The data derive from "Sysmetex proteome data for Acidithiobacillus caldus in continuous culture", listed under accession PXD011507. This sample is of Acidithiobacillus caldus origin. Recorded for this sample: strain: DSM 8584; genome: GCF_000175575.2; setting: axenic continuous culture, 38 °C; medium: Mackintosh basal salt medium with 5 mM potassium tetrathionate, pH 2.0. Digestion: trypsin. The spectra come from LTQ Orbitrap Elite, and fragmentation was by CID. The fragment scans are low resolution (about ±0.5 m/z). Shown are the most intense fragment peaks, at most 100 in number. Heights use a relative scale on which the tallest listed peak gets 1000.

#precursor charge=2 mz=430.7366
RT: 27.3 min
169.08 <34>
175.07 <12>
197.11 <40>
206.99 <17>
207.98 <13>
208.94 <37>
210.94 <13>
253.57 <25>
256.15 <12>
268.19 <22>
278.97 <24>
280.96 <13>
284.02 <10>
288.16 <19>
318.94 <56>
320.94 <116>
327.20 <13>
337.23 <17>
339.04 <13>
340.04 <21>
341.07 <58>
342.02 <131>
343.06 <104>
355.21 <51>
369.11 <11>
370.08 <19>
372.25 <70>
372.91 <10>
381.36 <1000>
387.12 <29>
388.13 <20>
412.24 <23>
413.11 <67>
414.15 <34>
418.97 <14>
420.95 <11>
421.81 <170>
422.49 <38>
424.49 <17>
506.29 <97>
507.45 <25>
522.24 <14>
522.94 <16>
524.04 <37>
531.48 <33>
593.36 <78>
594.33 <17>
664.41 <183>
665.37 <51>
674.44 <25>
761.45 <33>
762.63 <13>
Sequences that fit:
* VPASPYAR: high, 99%
Mods: none | Mass error: +4.0 ppm | Matched intensity: 60% | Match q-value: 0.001 | Source protein: Dihydrolipoamide acetyltransferase component of pyruvate dehydrogenase complex (BAE27_02755, A0A1E7YQM2) | Position in protein: 172-179 | Measured neutral mass: 859.459 Da
Explained peaks:
381.36 → y7^2
664.41 → y6
421.81 → p-18^2
506.29 → y4
593.36 → y5
355.21 → b4
665.37 → y6 M+1
197.11 → b2
169.08 → a2
761.45 → y7
507.45 → y4 M+1
268.19 → b3
594.33 → y5 M+1
762.63 → y7 M+1